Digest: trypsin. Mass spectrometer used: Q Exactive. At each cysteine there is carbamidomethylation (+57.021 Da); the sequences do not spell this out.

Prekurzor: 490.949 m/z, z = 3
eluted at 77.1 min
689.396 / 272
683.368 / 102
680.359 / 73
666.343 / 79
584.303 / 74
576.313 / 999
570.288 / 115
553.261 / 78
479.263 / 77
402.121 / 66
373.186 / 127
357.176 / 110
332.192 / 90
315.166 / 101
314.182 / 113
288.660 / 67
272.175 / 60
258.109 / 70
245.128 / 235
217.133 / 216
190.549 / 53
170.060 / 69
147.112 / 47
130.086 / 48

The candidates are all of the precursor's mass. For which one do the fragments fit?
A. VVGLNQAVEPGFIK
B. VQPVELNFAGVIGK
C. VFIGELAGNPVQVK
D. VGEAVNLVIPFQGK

VGEAVNLVIPFQGK, option D. Ion matches (b and y): 1 for A, 1 for B, 1 for C and 9 for D.

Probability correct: 0.99
Annotation:
* 130.086 = y1-NH3+
* 147.112 = y1+
* 217.133 = int PF-CO
* 245.128 = int PF
* 258.109 = int GEA
* 288.660 = y5++
* 314.182 = y3-H2O+
* 315.166 = y3-NH3+
* 332.192 = y3+
* 357.176 = b4+
* 373.186 = int PFQ
* 479.263 = y4+
* 553.261 = b6-NH3+
* 570.288 = b6+
* 576.313 = y5+
* 666.343 = b7-NH3+
* 683.368 = b7+
* 689.396 = y6+